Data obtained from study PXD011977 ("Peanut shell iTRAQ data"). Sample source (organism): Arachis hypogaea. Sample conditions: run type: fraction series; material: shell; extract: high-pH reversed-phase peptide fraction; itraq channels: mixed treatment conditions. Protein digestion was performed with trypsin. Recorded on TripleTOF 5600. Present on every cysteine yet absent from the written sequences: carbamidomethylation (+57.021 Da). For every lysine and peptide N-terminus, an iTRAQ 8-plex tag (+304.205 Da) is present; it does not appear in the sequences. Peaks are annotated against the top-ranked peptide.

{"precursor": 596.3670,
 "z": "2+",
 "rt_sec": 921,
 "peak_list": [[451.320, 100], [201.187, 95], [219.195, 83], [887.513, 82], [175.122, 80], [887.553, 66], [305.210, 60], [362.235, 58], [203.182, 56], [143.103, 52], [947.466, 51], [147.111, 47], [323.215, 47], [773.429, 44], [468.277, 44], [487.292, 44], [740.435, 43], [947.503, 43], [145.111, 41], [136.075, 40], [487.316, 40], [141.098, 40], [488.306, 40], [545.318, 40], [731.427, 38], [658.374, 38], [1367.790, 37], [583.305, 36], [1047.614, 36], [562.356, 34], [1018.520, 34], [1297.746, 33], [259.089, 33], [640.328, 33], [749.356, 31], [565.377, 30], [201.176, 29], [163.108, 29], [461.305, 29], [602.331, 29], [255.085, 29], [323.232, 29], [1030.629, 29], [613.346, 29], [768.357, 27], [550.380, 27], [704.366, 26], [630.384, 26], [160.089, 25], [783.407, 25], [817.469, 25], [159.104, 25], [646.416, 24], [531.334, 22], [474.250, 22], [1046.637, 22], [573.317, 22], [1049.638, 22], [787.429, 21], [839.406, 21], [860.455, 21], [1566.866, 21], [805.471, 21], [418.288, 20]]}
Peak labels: {"y1": 175.122, "b1": 362.235, "y7": 731.427, "b3": 562.356, "b2": 461.305, "y6": 630.384, "y5": 531.334, "b6": 805.471}
Proposed sequence: GVTVGSVIR
Est. probability: 90%
Close rivals: -
Modifications: only the fixed ones
Calculated mass: 1190.7290 Da
Explained intensity: 13%
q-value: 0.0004
Source protein: Mce/MlaD domain-containing protein (Ahy_A07g031539, A0A445C4C4)
Position in protein: 162-170
Organism: Arachis hypogaea
Order taken from the database: G5-S6, V7-I8